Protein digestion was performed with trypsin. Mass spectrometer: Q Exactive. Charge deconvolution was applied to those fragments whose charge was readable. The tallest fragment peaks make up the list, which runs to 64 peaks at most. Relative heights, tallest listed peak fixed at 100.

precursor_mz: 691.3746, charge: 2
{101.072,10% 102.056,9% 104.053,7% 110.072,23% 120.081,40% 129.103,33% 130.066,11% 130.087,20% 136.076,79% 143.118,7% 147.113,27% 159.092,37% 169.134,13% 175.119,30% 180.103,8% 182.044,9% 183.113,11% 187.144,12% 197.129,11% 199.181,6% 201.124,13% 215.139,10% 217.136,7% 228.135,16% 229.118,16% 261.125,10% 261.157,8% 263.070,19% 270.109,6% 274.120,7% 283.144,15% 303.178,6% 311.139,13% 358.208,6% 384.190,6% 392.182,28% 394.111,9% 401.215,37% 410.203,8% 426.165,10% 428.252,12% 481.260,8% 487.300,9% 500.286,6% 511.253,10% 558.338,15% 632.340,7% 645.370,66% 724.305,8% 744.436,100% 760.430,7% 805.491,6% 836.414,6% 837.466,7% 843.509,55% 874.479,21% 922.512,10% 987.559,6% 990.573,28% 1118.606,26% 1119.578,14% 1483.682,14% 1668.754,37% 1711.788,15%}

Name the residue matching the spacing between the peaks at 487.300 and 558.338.
Delta = 71.038; match: alanine (A) (residue mass 71.037).

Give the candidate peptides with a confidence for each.
LDYFVVSAALAGR
Confidence: 0.99
Next best: none in contention

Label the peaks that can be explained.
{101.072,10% [unknown] 102.056,9% [unknown] 104.053,7% [unknown] 110.072,23% [unknown] 120.081,40% [F immonium] 129.103,33% [unknown] 130.066,11% [unknown] 130.087,20% [unknown] 136.076,79% [Y immonium] 143.118,7% [unknown] 147.113,27% [unknown] 159.092,37% [unknown] 169.134,13% [unknown] 175.119,30% [y(1)] 180.103,8% [unknown] 182.044,9% [unknown] 183.113,11% [unknown] 187.144,12% [unknown] 197.129,11% [unknown] 199.181,6% [unknown] 201.124,13% [a(2)] 215.139,10% [unknown] 217.136,7% [unknown] 228.135,16% [unknown] 229.118,16% [b(2)] 261.125,10% [unknown] 261.157,8% [unknown] 263.070,19% [unknown] 270.109,6% [unknown] 274.120,7% [unknown] 283.144,15% [internal YF-CO] 303.178,6% [y(3)] 311.139,13% [internal YF] 358.208,6% [unknown] 384.190,6% [unknown] 392.182,28% [b(3)] 394.111,9% [unknown] 401.215,37% [unknown] 410.203,8% [unknown] 426.165,10% [internal DYF] 428.252,12% [unknown] 481.260,8% [unknown] 487.300,9% [y(5)] 500.286,6% [unknown] 511.253,10% [unknown] 558.338,15% [y(6)] 632.340,7% [unknown] 645.370,66% [y(7)] 724.305,8% [unknown] 744.436,100% [y(8)] 760.430,7% [unknown] 805.491,6% [unknown] 836.414,6% [unknown] 837.466,7% [unknown] 843.509,55% [y(9)] 874.479,21% [unknown] 922.512,10% [unknown] 987.559,6% [unknown] 990.573,28% [y(10)] 1118.606,26% [unknown] 1119.578,14% [unknown] 1483.682,14% [unknown] 1668.754,37% [unknown] 1711.788,15% [unknown]}

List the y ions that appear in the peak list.
y1, y3, y5, y6, y7, y8, y9 and y10.

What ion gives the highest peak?
You are looking at y(8) at m/z 744.436, which corresponds to the last 8 residues (VSAALAGR), charge 1+.